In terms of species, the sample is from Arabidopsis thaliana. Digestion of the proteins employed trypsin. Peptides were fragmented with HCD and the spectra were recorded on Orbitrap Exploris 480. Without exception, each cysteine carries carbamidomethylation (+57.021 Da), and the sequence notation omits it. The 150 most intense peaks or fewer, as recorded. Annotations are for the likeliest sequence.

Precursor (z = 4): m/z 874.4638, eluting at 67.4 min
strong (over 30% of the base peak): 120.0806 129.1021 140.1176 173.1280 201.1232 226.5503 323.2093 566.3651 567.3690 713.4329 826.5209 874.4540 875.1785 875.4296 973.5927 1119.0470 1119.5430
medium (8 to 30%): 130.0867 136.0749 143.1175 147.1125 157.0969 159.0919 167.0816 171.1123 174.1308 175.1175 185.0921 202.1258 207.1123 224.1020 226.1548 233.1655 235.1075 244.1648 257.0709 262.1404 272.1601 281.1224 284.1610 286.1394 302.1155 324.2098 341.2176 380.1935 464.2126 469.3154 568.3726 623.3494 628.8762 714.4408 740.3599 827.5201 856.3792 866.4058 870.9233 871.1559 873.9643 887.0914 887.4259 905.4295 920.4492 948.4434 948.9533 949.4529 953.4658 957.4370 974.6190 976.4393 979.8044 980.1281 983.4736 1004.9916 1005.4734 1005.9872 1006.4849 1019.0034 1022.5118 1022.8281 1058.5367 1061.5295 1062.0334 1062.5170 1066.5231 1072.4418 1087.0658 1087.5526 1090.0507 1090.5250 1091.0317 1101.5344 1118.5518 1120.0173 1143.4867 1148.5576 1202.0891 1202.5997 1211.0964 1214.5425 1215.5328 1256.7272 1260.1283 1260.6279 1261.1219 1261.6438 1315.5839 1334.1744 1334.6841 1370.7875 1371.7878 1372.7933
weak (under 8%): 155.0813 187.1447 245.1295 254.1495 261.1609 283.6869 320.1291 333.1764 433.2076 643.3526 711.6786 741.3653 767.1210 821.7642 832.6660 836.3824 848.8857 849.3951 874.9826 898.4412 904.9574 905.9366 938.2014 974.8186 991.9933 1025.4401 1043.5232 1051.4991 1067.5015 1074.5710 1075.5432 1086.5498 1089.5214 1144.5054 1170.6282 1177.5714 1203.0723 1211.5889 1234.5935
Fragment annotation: y1 (147.1125), y2 (244.1648), y4 (469.3154), y5 (566.3651), y5++ (283.6869), y6 (713.4329), y7 (826.5209), y8 (973.5927), y11 (1256.7272), y11++ (628.8762), y19++ (1087.5526), b19++ (1118.5518), b22++ (1260.1283), y1-H2O (129.1021), y1-NH3 (130.0867), y2-H2O (226.1548), b21-NH3++ (1202.0891), int PSV (284.1610), int PKP (323.2093), Imm-F (120.0806), int PKP iso1 (324.2098), y5 iso1 (567.3690), y5 iso2 (568.3726), y6 iso1 (714.4408), y7 iso1 (827.5201), b19++ iso1 (1119.0470), b19++ iso2 (1119.5430), b21-NH3++ iso1 (1202.5997), b22++ iso1 (1260.6279), b22++ iso2 (1261.1219)
Proposed peptides: {"RPKPRPPTDICSCDDNLGRPSVFIFPPKPK at M+3": "90%"}
Calculated mass: 3490.7966 Da
Intensity explained: 30%
Observed mass: 3493.826 Da (M+3 peak)